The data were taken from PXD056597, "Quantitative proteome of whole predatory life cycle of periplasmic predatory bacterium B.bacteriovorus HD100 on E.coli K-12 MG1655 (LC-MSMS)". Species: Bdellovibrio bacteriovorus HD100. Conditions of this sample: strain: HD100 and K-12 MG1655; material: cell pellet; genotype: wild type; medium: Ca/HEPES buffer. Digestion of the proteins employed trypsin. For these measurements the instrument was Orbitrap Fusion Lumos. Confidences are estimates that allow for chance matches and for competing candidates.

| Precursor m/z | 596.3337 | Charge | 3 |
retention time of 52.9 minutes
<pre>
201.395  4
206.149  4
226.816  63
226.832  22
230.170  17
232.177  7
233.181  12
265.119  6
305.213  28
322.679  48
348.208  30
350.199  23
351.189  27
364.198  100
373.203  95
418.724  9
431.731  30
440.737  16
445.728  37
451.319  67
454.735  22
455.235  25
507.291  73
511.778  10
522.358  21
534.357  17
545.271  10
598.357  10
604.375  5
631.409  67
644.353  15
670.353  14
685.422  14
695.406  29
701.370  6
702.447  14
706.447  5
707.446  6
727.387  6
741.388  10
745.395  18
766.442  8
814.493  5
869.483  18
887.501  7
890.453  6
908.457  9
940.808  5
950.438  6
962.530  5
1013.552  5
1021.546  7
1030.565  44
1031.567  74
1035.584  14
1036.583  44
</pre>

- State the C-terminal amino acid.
  K (lysine).

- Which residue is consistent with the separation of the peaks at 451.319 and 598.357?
  The distance between the peaks is 147.038, which fits the residue mass of methionine (M) with oxidation, 147.035.

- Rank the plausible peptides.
  (tmtpro)-AMHTYLAPM(ox)K(tmtpro)
Assignment confidence: 0.99

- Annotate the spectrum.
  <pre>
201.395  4 [n/a]
206.149  4 [n/a]
226.816  63 [n/a]
226.832  22 [n/a]
230.170  17 [n/a]
232.177  7 [n/a]
233.181  12 [n/a]
265.119  6 [internal-TY]
305.213  28 [intact tag]
322.679  48 [b3^2]
348.208  30 [y3^2]
350.199  23 [n/a]
351.189  27 [n/a]
364.198  100 [b4-18^2]
373.203  95 [b4^2]
418.724  9 [n/a]
431.731  30 [n/a]
440.737  16 [n/a]
445.728  37 [b5-18^2]
451.319  67 [y1]
454.735  22 [b5^2]
455.235  25 [b5^2 isotope]
507.291  73 [b2]
511.778  10 [n/a]
522.358  21 [n/a]
534.357  17 [y2-64]
545.271  10 [n/a]
598.357  10 [y2]
604.375  5 [n/a]
631.409  67 [y3-64]
644.353  15 [b3]
670.353  14 [n/a]
685.422  14 [n/a]
695.406  29 [y3]
701.370  6 [n/a]
702.447  14 [y4-64]
706.447  5 [n/a]
707.446  6 [n/a]
727.387  6 [b4-18]
741.388  10 [n/a]
745.395  18 [b4]
766.442  8 [y4]
814.493  5 [n/a]
869.483  18 [n/a]
887.501  7 [n/a]
890.453  6 [b5-18]
908.457  9 [b5]
940.808  5 [n/a]
950.438  6 [n/a]
962.530  5 [n/a]
1013.552  5 [n/a]
1021.546  7 [b6]
1030.565  44 [n/a]
1031.567  74 [n/a]
1035.584  14 [n/a]
1036.583  44 [n/a]
</pre>